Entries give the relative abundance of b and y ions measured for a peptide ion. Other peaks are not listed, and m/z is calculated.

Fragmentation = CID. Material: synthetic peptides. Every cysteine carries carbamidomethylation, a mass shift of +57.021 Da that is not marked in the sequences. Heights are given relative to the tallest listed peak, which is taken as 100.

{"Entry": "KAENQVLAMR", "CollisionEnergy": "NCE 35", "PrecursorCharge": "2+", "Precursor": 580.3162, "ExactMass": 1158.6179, "mz": [175.119, 200.139, 286.145, 295.178, 306.159, 329.182, 359.207, 377.197, 392.222, 416.229, 427.740, 443.225, 480.750, 490.281, 493.260, 516.269, 571.283, 589.349, 670.352, 717.408, 783.436, 831.451, 854.473, 960.493, 985.514, 1031.530], "intensity": [6, 5, 1, 1, 9, 9, 1, 33, 1, 4, 1, 6, 1, 41, 1, 4, 26, 39, 10, 26, 13, 55, 10, 65, 12, 100], "assignment": ["y1", "b2", "b5++", "y5++", "y2", "b3", "y6++", "y3", "b7++", "y7++", "b8++", "b4", "y8++", "y4", "b9++", "y9++", "b5", "y5", "b6", "y6", "b7", "y7", "b8", "y8", "b9", "y9"]}

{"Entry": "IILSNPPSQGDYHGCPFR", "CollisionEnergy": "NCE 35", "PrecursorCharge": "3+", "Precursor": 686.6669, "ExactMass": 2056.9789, "mz": [210.124, 227.175, 290.139, 322.187, 340.259, 387.179, 419.240, 427.292, 468.711, 526.224, 541.334, 554.735, 579.271, 618.764, 636.292, 638.387, 662.280, 710.807, 711.854, 735.440, 740.365, 759.333, 773.351, 816.355, 820.380, 822.472, 859.871, 868.907, 916.413, 936.414, 942.441, 950.531, 972.955, 1007.552, 1051.441, 1108.463, 1122.579, 1236.521, 1285.642, 1323.553, 1420.606, 1631.702], "intensity": [1, 4, 1, 1, 3, 1, 1, 2, 2, 1, 7, 2, 1, 1, 1, 1, 1, 7, 1, 1, 1, 100, 1, 16, 1, 1, 23, 1, 39, 1, 1, 1, 1, 1, 1, 1, 1, 1, 1, 1, 1, 1], "assignment": ["y3++", "b2", "y4++", "y2", "b3", "y6++", "y3", "b4", "y7++", "y8++", "b5", "y9++", "y4", "y10++", "y5", "b6", "y11++", "y12++", "b13++", "b7", "b14++", "y13++", "y6", "y14++", "b15++", "b8", "y15++", "b16++", "y16++", "y7", "b17++", "b9", "y17++", "b10", "y8", "y9", "b11", "y10", "b12", "y11", "y12", "y14"]}

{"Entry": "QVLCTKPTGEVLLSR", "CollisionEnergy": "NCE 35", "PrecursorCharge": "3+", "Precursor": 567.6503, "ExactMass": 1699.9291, "mz": [175.119, 188.121, 228.134, 244.663, 262.151, 294.197, 341.218, 358.719, 365.699, 375.235, 387.229, 414.226, 437.753, 464.750, 486.280, 488.319, 493.260, 501.249, 550.327, 587.388, 600.851, 602.297, 607.316, 663.858, 680.866, 716.430, 720.400, 730.392, 737.408, 773.452, 786.943, 827.444, 874.499, 928.492, 971.552, 985.514, 1099.647, 1114.556, 1200.695], "intensity": [2, 1, 5, 2, 10, 5, 6, 2, 1, 35, 3, 1, 2, 1, 44, 45, 2, 2, 29, 16, 30, 2, 4, 1, 50, 4, 2, 2, 100, 8, 3, 1, 2, 1, 8, 1, 1, 1, 1], "assignment": ["y1", "y3++", "b2", "y4++", "y2", "y5++", "b3", "y6++", "b6++", "y3", "y7++", "b7++", "y8++", "b8++", "y9++", "y4", "b9++", "b4", "y10++", "y5", "y11++", "b5", "b11++", "b12++", "y12++", "y6", "b13++", "b6", "y13++", "y7", "y14++", "b7", "y8", "b8", "y9", "b9", "y10", "b10", "y11"]}

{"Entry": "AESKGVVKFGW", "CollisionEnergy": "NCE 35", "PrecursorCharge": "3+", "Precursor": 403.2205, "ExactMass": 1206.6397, "mz": [201.087, 205.097, 208.611, 237.121, 262.119, 269.145, 286.656, 288.119, 318.679, 336.190, 368.213, 396.724, 409.187, 416.214, 460.771, 473.235, 502.282, 504.287, 537.282, 568.809, 572.304, 636.350, 671.372, 735.419, 792.440, 799.467], "intensity": [11, 2, 1, 1, 1, 1, 2, 1, 7, 1, 1, 1, 1, 1, 1, 1, 3, 100, 8, 12, 5, 9, 1, 1, 2, 1], "assignment": ["b2", "y1", "b4++", "b5++", "y2", "y4++", "b6++", "b3", "y5++", "b7++", "y6++", "y7++", "y3", "b4", "y8++", "b5", "b10++", "y9++", "y4", "y10++", "b6", "y5", "b7", "y6", "y7", "b8"]}

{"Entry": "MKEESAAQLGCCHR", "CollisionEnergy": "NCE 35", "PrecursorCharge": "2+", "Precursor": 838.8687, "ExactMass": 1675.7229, "mz": [260.143, 312.178, 374.171, 389.185, 438.200, 472.209, 494.742, 501.224, 518.228, 536.742, 580.258, 603.268, 605.260, 632.239, 644.780, 676.297, 683.283, 689.261, 747.334, 802.345, 875.393, 930.403, 988.477, 1001.440, 1045.498, 1072.478, 1159.510, 1205.529, 1288.552, 1365.560, 1417.595, 1502.619], "intensity": [5, 6, 1, 8, 1, 16, 2, 5, 9, 2, 4, 1, 7, 17, 5, 14, 2, 100, 17, 55, 15, 42, 26, 38, 7, 15, 23, 4, 8, 1, 6, 4], "assignment": ["b2", "y2", "b7++", "b3", "b8++", "y3", "b9++", "y8++", "b4", "y9++", "y10++", "b11++", "b5", "y4", "y11++", "b6", "b12++", "y5", "b7", "y6", "b8", "y7", "b9", "y8", "b10", "y9", "y10", "b11", "y11", "b12", "y12", "b13"]}

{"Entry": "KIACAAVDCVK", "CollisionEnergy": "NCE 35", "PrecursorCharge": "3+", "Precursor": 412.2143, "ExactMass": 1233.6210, "mz": [121.597, 147.113, 157.115, 237.131, 242.186, 246.181, 261.123, 272.649, 308.168, 310.657, 313.223, 346.176, 357.702, 381.694, 406.212, 473.254, 495.231, 497.228, 521.239, 544.291, 553.770, 615.328, 620.307, 691.344, 714.397, 762.381, 989.454], "intensity": [1, 3, 1, 3, 2, 1, 3, 22, 100, 39, 2, 18, 47, 8, 85, 10, 11, 2, 59, 36, 4, 37, 89, 11, 1, 1, 1], "assignment": ["b2++", "y1", "b3++", "b4++", "b2", "y2", "y4++", "b5++", "b6++", "y5++", "b3", "y6++", "b7++", "y7++", "y3", "b4", "b9++", "y9++", "y4", "b5", "y10++", "b6", "y5", "y6", "b7", "y7", "b9"]}

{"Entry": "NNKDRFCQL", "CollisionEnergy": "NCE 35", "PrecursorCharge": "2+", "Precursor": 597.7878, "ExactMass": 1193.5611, "mz": [229.093, 260.160, 314.662, 357.188, 362.184, 388.196, 420.191, 468.211, 472.215, 483.745, 532.241, 567.260, 628.316, 723.361, 775.385, 838.388, 935.415, 966.483, 1063.474, 1080.526], "intensity": [14, 10, 1, 6, 1, 2, 12, 14, 31, 47, 100, 6, 14, 52, 20, 72, 11, 30, 2, 1], "assignment": ["b2", "y2", "b5++", "b3", "y5++", "b6++", "y3", "b7++", "b4", "y7++", "b8++", "y4", "b5", "y5", "b6", "y6", "b7", "y7", "b8", "y8"]}